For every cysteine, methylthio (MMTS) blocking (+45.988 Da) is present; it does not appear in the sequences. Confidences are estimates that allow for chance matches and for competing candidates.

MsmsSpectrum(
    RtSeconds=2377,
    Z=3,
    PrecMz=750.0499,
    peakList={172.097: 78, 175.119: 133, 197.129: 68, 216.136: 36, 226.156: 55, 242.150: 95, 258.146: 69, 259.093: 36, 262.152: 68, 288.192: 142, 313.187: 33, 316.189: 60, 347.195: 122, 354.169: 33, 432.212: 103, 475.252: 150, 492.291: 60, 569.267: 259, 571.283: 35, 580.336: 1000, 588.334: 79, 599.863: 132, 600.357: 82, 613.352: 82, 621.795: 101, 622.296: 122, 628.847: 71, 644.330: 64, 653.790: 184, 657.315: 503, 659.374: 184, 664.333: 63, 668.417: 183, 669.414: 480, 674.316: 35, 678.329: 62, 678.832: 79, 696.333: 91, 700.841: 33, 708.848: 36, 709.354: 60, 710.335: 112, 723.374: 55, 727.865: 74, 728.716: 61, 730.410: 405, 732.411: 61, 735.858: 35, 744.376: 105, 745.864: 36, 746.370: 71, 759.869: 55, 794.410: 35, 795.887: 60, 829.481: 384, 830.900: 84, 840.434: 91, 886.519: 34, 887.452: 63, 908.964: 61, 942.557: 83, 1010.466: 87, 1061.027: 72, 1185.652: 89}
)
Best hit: KSTDHPKYSDM[+15.9949]IVAAIQAEK
Conf.: 0.99
Monoisotopic mass: 2247.1205 Da
Intensity explained: 39%
Peak annotations: 216.136 b_2 | 242.150 VAA internal | 258.146 y_2-H2O | 313.187 AIQ internal | 347.195 y_3 | 432.212 b_4 | 475.252 y_4 | 569.267 b_5 | 588.334 y_5 | 653.790 b_11++ | 659.374 y_6 | 710.335 b_12++ | 727.865 y_13++ | 728.716 prec-CH4SO+++ | 730.410 y_7 | 744.376 prec-NH3+++ | 759.869 b_13++ | 794.410 b_7 | 829.481 y_8 | 830.900 b_15++ | 840.434 y_15++ | 887.452 b_16++ | 908.964 y_16++ | 942.557 y_9

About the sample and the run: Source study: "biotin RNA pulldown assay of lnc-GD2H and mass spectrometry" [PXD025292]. Origin (species): Mus musculus. The sample: strain: C2C12; material: myoblast cell protein extract; treatment: biotinylated lnc-GD2H RNA pulldown; extract: streptavidin RNA pulldown, excised gel band. Digestion protease: trypsin. Instrument | Q Exactive.